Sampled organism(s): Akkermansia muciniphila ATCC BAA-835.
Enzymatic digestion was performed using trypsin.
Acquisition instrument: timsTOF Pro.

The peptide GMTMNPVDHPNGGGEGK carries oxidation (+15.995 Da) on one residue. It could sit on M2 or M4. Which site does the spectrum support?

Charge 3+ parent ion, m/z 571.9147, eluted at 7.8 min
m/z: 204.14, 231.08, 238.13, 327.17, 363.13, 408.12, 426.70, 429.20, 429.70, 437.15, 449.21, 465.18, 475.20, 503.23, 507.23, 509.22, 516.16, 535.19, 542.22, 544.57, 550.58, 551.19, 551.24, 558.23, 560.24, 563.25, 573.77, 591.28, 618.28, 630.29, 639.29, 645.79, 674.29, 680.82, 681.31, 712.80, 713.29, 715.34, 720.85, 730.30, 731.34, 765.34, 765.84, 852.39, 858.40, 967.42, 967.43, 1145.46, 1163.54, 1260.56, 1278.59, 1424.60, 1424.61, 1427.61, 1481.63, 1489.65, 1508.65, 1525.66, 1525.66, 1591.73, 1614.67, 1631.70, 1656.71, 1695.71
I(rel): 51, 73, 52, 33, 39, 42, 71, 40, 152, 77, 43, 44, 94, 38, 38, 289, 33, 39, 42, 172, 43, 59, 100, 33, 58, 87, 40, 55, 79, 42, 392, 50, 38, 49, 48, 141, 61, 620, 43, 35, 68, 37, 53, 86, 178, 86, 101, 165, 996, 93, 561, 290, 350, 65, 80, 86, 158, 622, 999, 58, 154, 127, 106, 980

It is on M4, making the peptide GMTM(ox)NPVDHPNGGGEGK. There is a fit between y14 at 1424.61 and y15 at 1525.66 and M4, and none between y14 at 1424.61 and y15 at 1525.66 and M2.

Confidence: fairly confident, 95%
Matched peaks: 204.14 is y2, 426.70 is y9^2, 437.15 is b4, 449.21 is internal PVDH, 509.22 is y15^3, 550.58 is p-CH4SO^3, 551.19 is b5, 618.28 is y7, 630.29 is y13-H2O^2, 639.29 is y13^2, 715.34 is y8, 852.39 is y9, 967.42 is y10, 1163.54 is y12, 1260.56 is y13-NH3, 1424.61 is y14, 1508.65 is y15-NH3, 1525.66 is y15, 1656.71 is y16